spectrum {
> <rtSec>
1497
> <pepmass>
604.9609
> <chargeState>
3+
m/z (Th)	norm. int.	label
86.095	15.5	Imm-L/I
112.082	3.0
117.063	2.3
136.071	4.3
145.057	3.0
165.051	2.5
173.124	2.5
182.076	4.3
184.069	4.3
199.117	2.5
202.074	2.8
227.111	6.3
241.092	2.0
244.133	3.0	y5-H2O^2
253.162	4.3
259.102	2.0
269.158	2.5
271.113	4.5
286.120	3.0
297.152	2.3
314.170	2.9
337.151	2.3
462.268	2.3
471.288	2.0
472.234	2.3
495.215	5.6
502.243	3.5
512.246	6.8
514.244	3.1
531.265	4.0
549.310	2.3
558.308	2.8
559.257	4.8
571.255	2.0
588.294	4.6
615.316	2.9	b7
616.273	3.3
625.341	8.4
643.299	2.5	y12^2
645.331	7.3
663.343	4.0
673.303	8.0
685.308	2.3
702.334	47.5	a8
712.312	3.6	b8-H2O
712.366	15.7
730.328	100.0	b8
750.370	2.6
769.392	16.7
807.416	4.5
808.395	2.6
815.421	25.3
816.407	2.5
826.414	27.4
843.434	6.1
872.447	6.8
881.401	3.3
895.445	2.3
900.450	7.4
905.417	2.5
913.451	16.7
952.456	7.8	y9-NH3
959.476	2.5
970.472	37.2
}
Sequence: GNGTVVSDNTLSYDTAAK
Confidence: uncertain
Lower-ranked matches: EQQQDVITRTFTQSM at M+1 - outside chance
Observed mass: 1811.861 Da

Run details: Digestion protease: trypsin.